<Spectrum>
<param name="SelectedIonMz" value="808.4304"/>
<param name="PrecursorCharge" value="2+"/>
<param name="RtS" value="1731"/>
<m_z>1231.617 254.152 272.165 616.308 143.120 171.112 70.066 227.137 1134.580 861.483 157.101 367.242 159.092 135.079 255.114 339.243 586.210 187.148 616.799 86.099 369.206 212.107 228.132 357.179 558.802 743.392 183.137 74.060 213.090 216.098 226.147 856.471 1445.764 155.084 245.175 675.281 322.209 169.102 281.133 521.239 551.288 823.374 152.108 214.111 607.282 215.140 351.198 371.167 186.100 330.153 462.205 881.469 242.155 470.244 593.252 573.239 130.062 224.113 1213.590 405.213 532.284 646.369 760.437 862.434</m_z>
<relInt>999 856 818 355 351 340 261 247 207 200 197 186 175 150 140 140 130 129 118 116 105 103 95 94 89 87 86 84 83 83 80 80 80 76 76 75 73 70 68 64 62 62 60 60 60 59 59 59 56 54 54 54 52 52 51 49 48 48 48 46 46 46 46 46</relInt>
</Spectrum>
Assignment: GLTLPSWTNNIFPR 0.90 / GLTLPSWTNNIPFR 0.10
These differ by one swap of neighbours.
Molecular formula: C75H114N20O20 | Bond coverage: 7 of 13 | Precursor neutral mass: 1614.846 Da | Cleavage: one end was not made by the enzyme | Order taken from the database: G1-L2, S6-W7, N10-R14
Annotated peaks for the first candidate:
  646.369 y_5
  760.437 y_6
  861.483 y_7
  1134.580 y_9
  1231.617 y_10
  616.308 y_10++
  1445.764 y_12
  171.112 b_2
  272.165 b_3
  856.471 b_8
  743.392 y_6-NH3
  558.802 y_9-H2O++
  1213.590 y_10-H2O
  254.152 b_3-H2O
  367.242 b_4-H2O
  143.120 a_2
  187.148 int. LT-CO
  215.140 int. LT
  216.098 int. TN
  228.132 int. NI
  70.066 immonium P
  74.060 immonium T
  86.099 immonium L/I
  159.092 immonium W
  616.799 y_10++ M+1

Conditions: Material from Apis mellifera was analysed. Conditions of this sample: material: sperm; time: adult male, 2-3 weeks after emergence; method: MudPIT, strong cation exchange then C18, Agilent QTOF. Proteolysis: trypsin.